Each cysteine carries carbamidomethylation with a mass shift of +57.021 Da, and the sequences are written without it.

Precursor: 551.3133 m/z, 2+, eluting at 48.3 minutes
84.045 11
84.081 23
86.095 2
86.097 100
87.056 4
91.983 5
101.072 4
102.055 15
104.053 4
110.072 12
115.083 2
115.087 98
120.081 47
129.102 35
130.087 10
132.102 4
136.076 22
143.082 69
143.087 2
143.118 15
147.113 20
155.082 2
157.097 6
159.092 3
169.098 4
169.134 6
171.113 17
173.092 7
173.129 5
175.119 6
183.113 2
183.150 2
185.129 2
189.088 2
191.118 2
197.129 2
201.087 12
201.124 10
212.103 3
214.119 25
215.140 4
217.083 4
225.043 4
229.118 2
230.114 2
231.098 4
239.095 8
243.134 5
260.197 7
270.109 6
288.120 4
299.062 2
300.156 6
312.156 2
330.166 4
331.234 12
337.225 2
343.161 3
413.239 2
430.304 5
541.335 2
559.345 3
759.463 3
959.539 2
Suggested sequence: (+43.01)-VAESLEVALK, 0.90
Modifications: carbamylation on the N-terminus
Formula: C48H84N12O17
Calculated monoisotopic mass: 1100.6077 Da
Bonds covered: 8 of 9
Peak labels:
84.045: imm. E-H2O
84.081: imm. K-NH3
86.097: imm. L/I
102.055: imm. E
115.087: a1
129.102: y1-H2O
130.087: y1-NH3
143.082: b1
143.118: internal-VA-CO
147.113: y1
171.113: internal-VA
173.092: internal-AE-CO
173.129: internal-SL-CO
183.113: internal-SL-H2O
185.129: internal-AL
189.088: internal-ES-CO
201.087: internal-AE
201.124: internal-SL
214.119: b2
215.140: internal-LE-CO
217.083: internal-ES
229.118: internal-EV
243.134: internal-LE
260.197: y2
270.109: internal-AES-H2O
288.120: internal-AES
300.156: internal-EVA
312.156: internal-ESL-H2O
330.166: internal-ESL
331.234: y3
343.161: b3
413.239: internal-LEVA
430.304: y4
541.335: y5-H2O
559.345: y5
759.463: y7
959.539: y9

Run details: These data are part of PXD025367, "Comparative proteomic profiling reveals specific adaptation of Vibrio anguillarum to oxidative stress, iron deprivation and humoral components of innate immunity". The specimen is from Vibrio anguillarum. Cleaved with trypsin. Recorded with HCD fragmentation (instrument: Q Exactive).